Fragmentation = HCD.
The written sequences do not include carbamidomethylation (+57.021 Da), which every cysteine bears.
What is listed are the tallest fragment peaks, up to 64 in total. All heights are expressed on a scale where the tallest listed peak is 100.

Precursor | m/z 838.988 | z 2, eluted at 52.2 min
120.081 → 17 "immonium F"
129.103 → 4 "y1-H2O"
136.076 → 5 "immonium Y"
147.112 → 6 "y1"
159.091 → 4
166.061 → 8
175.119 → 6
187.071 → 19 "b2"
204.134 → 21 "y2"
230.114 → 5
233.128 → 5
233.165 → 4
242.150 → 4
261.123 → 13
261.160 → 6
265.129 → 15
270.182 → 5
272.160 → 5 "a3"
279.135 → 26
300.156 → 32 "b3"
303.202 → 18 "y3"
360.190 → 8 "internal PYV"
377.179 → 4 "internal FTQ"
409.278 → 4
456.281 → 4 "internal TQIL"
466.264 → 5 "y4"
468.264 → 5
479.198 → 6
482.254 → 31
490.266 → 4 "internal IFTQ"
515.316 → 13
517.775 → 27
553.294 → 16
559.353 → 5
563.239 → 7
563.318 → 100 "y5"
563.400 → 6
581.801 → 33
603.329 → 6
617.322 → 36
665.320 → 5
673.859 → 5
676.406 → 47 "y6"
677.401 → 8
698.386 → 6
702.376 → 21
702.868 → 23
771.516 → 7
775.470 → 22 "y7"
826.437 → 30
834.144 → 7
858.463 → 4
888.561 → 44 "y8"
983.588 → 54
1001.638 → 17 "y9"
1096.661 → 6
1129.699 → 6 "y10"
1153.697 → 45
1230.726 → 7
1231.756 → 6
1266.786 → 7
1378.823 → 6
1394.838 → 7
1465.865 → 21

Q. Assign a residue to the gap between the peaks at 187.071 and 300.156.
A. The match is leucine or isoleucine (L/I): gap 113.085, residue mass 113.084.

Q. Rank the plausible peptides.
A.
1. GEIFTQILVLPYVGK 0.99

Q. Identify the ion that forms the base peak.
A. m/z 563.318, ion y5, the last 5 residues (PYVGK), charge 1+.

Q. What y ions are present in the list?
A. y1, y2, y3, y4, y5, y6, y7, y8, y9 and y10.

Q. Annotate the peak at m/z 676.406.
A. You are looking at y6 at m/z 676.406, which corresponds to the last 6 residues (LPYVGK), charge 1+.

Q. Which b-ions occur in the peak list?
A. b2 and b3.